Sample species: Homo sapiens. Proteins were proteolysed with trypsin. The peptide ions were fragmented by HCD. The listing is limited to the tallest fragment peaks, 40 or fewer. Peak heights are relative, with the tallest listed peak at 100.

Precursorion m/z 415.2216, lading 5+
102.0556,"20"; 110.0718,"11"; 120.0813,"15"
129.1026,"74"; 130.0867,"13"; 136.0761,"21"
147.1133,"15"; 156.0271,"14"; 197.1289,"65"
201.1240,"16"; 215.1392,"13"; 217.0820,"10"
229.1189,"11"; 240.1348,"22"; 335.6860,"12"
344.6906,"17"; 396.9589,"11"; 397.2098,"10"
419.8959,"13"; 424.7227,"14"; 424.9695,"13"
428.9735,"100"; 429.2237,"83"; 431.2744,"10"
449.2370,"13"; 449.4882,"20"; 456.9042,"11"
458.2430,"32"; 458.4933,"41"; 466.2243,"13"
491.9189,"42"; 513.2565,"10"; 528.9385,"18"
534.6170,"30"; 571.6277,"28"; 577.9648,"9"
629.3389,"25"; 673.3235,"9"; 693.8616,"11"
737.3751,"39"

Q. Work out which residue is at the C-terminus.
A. The residue is lysine (K).

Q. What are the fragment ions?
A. 147.1133: y1 +K, 431.2744: y3 +QR, 344.6906: y5 2+ +EQ, 629.3389: y10 2+, 419.8959: y10 3+, 693.8616: y11 2+ +E, 737.3751: y12 2+ +S, 491.9189: y12 3+, 534.6170: y13 3+ +K, 129.1026: y1-H2O, 130.0867: y1-NH3, 335.6860: y5-H2O 2+, 102.0556: a1, 215.1392: a2

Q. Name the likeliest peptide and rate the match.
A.
- ELVEKSEAVRQDEQQRK	secure, 99%